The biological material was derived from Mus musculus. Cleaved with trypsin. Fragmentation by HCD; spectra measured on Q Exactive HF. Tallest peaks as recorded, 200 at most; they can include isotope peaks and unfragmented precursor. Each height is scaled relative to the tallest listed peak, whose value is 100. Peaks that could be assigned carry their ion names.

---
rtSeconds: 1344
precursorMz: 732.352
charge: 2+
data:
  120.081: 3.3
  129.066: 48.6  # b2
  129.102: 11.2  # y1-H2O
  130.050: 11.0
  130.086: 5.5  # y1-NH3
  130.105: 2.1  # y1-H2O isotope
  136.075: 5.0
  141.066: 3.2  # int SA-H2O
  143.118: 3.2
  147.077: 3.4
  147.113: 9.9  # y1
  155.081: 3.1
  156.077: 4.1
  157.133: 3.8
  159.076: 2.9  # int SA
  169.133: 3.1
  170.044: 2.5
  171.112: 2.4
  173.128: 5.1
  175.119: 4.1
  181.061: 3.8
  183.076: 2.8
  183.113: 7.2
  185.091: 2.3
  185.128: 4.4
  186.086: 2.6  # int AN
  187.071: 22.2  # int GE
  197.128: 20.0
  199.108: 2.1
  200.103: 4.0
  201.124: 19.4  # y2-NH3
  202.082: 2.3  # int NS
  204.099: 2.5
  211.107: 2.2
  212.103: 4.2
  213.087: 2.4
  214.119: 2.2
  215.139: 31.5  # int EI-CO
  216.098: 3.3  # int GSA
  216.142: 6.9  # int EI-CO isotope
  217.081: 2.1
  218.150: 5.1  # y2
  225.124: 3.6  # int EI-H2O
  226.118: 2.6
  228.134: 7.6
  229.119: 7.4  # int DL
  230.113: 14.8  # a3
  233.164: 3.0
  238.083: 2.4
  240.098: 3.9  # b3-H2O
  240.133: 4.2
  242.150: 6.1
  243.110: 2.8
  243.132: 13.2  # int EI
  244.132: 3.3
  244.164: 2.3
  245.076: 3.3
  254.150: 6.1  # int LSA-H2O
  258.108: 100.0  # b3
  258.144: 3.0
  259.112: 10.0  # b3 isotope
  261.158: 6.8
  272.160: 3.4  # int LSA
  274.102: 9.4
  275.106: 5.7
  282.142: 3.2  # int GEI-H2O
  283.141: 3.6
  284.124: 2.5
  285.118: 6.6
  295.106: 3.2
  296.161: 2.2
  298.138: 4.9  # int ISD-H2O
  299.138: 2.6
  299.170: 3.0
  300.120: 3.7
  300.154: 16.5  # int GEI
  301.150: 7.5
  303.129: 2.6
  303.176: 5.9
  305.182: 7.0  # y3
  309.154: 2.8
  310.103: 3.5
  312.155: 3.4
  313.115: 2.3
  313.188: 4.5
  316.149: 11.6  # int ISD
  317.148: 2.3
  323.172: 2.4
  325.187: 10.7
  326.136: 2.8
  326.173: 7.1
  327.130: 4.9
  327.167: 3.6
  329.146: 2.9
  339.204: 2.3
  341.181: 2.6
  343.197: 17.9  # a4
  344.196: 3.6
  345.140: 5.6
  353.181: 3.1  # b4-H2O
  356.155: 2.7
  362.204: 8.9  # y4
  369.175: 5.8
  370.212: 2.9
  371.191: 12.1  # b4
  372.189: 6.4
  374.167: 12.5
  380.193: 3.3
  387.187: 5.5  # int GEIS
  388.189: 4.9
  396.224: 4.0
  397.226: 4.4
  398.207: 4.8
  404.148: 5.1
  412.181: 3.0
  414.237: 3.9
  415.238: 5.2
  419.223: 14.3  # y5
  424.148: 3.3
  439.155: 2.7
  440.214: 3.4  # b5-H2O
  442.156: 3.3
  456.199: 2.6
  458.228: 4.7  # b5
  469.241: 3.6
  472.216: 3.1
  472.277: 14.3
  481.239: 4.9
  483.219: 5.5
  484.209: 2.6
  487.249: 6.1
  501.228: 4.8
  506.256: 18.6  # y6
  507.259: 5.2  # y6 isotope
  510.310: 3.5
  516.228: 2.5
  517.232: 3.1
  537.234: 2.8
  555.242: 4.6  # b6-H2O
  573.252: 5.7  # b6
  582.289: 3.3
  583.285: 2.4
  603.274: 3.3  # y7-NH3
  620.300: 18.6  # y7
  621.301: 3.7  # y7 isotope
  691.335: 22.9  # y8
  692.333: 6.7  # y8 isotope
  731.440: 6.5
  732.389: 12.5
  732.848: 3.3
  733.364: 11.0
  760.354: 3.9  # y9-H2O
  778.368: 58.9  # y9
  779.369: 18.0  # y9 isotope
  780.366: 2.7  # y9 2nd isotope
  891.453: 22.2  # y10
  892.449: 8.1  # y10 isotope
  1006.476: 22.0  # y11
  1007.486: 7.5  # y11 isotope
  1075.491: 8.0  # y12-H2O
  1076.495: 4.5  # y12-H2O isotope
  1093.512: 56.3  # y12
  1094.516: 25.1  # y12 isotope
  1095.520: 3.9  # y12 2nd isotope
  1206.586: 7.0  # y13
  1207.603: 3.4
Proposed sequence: AGEISDLSANSGGSAK
Reliability: 99%
Elemental formula: C58H98N18O26
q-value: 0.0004
From protein: Sodium/potassium-transporting ATPase subunit gamma (Fxyd2, Q04646)
Residues the ladder does not order: A1-G2